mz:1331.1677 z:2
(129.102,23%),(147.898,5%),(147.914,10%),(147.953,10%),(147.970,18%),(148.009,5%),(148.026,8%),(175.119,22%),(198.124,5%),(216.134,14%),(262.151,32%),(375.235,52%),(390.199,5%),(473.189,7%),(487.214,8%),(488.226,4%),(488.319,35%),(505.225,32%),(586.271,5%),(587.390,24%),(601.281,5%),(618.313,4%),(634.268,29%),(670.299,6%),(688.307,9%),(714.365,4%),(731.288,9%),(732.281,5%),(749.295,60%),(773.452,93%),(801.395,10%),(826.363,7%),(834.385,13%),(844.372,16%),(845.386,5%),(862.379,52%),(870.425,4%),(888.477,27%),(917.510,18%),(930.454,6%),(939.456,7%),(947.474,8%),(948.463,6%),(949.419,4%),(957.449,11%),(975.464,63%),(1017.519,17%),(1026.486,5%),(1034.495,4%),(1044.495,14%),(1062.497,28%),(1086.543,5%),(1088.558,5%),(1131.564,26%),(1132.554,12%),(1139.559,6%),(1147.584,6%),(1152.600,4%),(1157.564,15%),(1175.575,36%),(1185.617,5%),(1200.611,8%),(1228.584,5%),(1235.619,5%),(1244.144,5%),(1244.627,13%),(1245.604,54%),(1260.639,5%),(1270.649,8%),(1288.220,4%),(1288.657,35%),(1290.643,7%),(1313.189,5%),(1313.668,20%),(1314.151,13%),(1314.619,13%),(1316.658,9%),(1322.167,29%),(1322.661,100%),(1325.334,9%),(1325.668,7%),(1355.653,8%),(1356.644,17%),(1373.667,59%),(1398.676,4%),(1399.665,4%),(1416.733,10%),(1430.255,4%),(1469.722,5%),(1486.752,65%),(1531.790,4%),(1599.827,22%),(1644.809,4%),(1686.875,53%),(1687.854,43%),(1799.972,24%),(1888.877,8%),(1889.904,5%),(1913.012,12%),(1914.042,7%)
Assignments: 175.119 y(1)+ +R | 262.151 y(2)+ +S | 375.235 y(3)+ +L | 488.319 y(4)+ +I | 587.390 y(5)+ +V | 773.452 y(7)+ +GE | 888.477 y(8)+ +D | 1017.519 y(9)+ +E | 1131.564 y(10)+ +N | 1245.604 y(11)+ +N | 1373.667 y(12)+ +Q | 1486.752 y(13)+ +L | 1599.827 y(14)+ +L | 1686.875 y(15)+ +S | 1244.144 y(22)++ | 390.199 b(4)+ | 505.225 b(5)+ +D | 634.268 b(6)+ +E | 749.295 b(7)+ +D | 862.379 b(8)+ +I | 975.464 b(9)+ +L | 1062.497 b(10)+ +S | 1175.575 b(11)+ +L | 1288.657 b(12)+ +L | 1416.733 b(13)+ +Q | 1644.809 b(15)+ +NN | 1888.877 b(17)+ +ED | 1228.584 y(11)-NH3+ | 1355.653 y(12)-H2O+ | 1356.644 y(12)-NH3+ | 1469.722 y(13)-NH3+ | 487.214 b(5)-H2O+ | 731.288 b(7)-H2O+ | 844.372 b(8)-H2O+ | 957.449 b(9)-H2O+ | 1044.495 b(10)-H2O+ | 1157.564 b(11)-H2O+ | 1270.649 b(12)-H2O+ | 834.385 a(8)+ | 947.474 a(9)+ | 1034.495 a(10)+ | 1147.584 a(11)+ | 1322.167 precursor-H2O++ | 1322.661 precursor-NH3++ | 198.124 internal-SK-H2O | 216.134 internal-SK | 473.189 internal-DEDI
Putative IDs:
  SSSKDEDILSLLQNNEDGEVILSR: 99%
PTMs: none
Intensity explained: 73%
Bond coverage: 20 of 23
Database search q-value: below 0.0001
Taxon: Akkermansia muciniphila

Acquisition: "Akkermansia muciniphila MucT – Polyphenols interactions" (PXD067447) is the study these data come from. Organism of origin: Akkermansia muciniphila ATCC BAA-835. Experimental condition: strain: MucT (ATCC BAA-835); material: cells; medium: basal medium; treatment: vehicle control; time: 21 h. Protease used: trypsin. Data were collected with HCD fragmentation on Orbitrap Exploris 480.